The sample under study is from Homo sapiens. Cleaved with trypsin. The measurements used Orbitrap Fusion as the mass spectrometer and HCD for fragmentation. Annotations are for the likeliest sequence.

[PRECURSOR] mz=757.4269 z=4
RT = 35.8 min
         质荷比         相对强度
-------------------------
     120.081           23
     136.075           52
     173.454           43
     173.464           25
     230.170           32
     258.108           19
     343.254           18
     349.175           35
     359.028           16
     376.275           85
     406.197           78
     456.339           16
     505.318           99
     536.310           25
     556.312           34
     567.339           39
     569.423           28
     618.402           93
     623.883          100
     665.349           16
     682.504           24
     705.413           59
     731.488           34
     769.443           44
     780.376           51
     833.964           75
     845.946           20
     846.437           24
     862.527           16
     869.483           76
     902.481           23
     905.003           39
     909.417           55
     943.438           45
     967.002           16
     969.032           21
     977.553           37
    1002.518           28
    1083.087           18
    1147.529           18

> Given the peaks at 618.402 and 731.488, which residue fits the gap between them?
Between the peaks lies a gap of 113.086, matching leucine or isoleucine (L/I), for which the residue mass is 113.084.

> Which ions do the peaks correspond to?
  120.081 immonium F
  136.075 immonium Y
  230.170 tag ion
  258.108 int(QE)
  376.275 y1
  505.318 y2
  567.339 b6 2+
  618.402 y3
  623.883 b7 2+
  705.413 b8 2+
  731.488 y4
  769.443 b9 2+
  833.964 b10 2+
  862.527 y5
  869.483 b11 2+
  905.003 b12 2+
  969.032 b13 2+
  977.553 y6
  1083.087 b15 2+

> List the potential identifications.
[TMT6plex]-K[TMT6plex]AEAFQLYQEAAQLDMLLEK[TMT6plex]
ID confidence: 99%

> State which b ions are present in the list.
b6, b7, b8, b9, b10, b11, b12, b13 and b15.